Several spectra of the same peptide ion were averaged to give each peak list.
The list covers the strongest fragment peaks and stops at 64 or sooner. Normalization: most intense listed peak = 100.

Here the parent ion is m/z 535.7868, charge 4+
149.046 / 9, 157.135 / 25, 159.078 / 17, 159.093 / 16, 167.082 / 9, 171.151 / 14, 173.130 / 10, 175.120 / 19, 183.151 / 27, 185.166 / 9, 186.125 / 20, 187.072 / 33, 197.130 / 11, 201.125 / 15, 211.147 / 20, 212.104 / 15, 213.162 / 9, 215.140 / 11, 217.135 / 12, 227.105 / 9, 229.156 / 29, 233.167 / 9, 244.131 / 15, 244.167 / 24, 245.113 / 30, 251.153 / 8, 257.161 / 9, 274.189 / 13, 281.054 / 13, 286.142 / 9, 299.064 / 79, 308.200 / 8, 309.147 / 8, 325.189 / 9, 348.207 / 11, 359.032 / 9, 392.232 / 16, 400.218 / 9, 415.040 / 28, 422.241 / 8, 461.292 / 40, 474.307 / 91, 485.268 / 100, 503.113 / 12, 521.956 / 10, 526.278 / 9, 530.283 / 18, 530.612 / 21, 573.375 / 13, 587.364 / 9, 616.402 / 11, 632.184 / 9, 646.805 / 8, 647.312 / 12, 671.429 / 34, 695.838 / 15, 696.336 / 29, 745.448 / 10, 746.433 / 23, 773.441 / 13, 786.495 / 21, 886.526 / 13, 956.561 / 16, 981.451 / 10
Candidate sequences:
- LGTALAMAVDHEINMVSLVR	60%
Fragment assignments:
y1 +R 175.120
y2 +V 274.189
y4 +SL 474.307
y5 +V 573.375
y2-NH3 257.161
b4-H2O 325.189
a3 244.167

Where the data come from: Species sampled: Escherichia coli. Acquired with HCD fragmentation.